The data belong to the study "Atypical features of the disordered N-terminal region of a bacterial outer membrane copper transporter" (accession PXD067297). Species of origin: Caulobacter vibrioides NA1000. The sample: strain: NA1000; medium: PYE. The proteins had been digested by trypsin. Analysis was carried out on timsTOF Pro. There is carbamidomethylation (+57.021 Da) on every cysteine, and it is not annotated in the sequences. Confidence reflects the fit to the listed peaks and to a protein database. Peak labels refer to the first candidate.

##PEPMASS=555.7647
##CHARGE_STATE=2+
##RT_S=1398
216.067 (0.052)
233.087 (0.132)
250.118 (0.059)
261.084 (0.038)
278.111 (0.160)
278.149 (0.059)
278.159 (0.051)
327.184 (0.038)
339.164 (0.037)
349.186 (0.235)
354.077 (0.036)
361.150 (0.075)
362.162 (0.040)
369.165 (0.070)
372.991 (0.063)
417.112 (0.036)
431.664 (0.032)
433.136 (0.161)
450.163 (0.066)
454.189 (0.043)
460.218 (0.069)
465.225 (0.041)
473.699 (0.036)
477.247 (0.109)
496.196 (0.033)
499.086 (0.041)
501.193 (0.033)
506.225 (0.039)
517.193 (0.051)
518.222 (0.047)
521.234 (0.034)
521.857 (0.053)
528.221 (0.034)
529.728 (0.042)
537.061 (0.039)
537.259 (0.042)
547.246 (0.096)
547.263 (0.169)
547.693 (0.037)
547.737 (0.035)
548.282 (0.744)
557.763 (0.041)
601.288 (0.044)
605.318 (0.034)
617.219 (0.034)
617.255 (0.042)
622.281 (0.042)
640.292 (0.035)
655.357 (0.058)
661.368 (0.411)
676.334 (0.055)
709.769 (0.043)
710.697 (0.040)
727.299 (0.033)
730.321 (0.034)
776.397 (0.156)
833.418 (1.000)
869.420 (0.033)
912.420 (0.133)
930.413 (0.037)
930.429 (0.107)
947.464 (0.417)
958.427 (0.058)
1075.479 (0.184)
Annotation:
y2 +MK 278.149
y3 +A 349.186
y4 +Q 477.247
y5 +A 548.282
y6 +I 661.368
y7 +D 776.397
y8 +G 833.418
y9 +N 947.464
b2 +YN 278.111
b4 +GD 450.163
y4-17 460.218
y9-17 930.429
y9-18^2 465.225
b2-17 261.084
b4-17 433.136
b6-17 617.255
a2 250.118
prec-17^2 547.246
Leading candidate: YNGDIAQAMK
Estimated confidence: 99%
Precursor error: -2.4 ppm | Share of listed intensity explained: 62% | Bonds covered: 8 of 9 | Organism: Caulobacter vibrioides | Observed mass: 1109.515 Da | Peptide ends: one end was not made by the enzyme | Residues whose order the peaks leave open: M9-K10